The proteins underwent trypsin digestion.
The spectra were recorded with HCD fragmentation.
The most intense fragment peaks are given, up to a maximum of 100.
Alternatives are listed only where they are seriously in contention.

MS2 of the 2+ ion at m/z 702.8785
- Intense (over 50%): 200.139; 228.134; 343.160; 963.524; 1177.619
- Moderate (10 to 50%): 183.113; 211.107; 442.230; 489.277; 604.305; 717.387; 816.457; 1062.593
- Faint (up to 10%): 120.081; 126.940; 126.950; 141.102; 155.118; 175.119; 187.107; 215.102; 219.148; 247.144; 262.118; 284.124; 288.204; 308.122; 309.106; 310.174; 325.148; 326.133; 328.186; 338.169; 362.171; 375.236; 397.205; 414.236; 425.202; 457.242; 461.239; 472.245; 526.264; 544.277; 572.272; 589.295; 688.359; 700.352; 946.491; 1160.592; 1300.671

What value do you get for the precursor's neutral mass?
1403.742 Da, calculated as (m/z − 1.00728) × 2.

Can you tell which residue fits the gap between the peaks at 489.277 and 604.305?
Observed 115.028, residue mass 115.027, matched to aspartate (D).

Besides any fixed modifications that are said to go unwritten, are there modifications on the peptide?
The answer is no.

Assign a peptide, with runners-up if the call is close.
* NLDVFVLDNSLR (confidence 99%)

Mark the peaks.
120.081 imm F, 175.119 y1, 187.107 internal-DV-CO, 200.139 a2, 211.107 b2-NH3, 215.102 internal-DV, 219.148 internal-VF-CO, 228.134 b2, 247.144 internal-VF, 288.204 y2, 325.148 b3-H2O, 326.133 b3-NH3, 328.186 internal-LDV, 343.160 b3, 362.171 internal-DVF, 375.236 y3, 414.236 a4, 425.202 b4-NH3, 442.230 b4, 461.239 internal-DVFV, 489.277 y4, 572.272 b5-NH3, 589.295 b5, 604.305 y5, 688.359 b6, 717.387 y6, 816.457 y7, 946.491 y8-NH3, 963.524 y8, 1062.593 y9, 1160.592 y10-NH3, 1177.619 y10

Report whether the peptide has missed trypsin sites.
There are none.

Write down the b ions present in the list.
b2, b3, b4, b5 and b6.